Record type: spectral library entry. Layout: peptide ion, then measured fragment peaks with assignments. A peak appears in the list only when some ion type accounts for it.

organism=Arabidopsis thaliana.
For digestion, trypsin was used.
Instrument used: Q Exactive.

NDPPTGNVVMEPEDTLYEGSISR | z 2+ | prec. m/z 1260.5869
519.29 4 y5
566.30 5 PPTGNV internal
648.33 3 y6
679.28 2 b7-17
795.37 5 b8
811.40 2 y7
877.41 2 b9-17
894.44 4 b9
1025.53 10 y9
1097.53 2 y20^2
1137.04 12 y21-18^2
1140.56 2 y10
1146.05 100 y21^2
1154.52 4 b11
1348.64 2 y12-18
1366.66 61 y12
1477.69 4 y13-18
1495.70 23 y13
1626.74 49 y14
1725.81 52 y15
1824.89 13 y16
1938.92 9 y17
1995.94 14 y18
2097.00 5 y19
2194.04 20 y20
How sure: high

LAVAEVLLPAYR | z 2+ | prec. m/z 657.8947
506.27 64 y4
619.36 43 y5
732.44 77 y6
831.51 51 y7
960.55 66 y8
1031.59 100 y9
1130.65 35 y10
How sure: high

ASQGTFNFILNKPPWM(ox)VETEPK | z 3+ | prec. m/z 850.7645
474.25 3 y4
574.27 2 b6-18
583.31 6 y10-64^2
603.31 2 y5
615.30 21 y10^2
679.34 6 y11^2
702.37 3 y6
736.37 4 y12^2
756.34 4 PPWM(ox)VE internal
785.41 2 y7-64
792.91 11 y13^2
835.38 2 b8-18
853.39 2 b8
923.00 5 y15^2
948.01 5 y16-64^2
971.50 4 y16-17^2
980.01 9 y16^2
1021.55 3 y17-64^2
1035.50 3 y8
1053.54 8 y17^2
1068.55 9 y9-64
1100.58 9 y19-64^2
1104.06 5 y18^2
1114.55 3 y9-18
1123.57 5 y19-18^2
1132.56 22 y19^2
1165.60 54 y10-64
1211.58 7 y10-18
1229.59 100 y10
1293.70 5 y11-64
1357.69 8 y11
1407.73 7 y12-64
1454.72 8 y12-17
1471.73 14 y12
1520.82 10 y13-64
1584.82 15 y13
How sure: high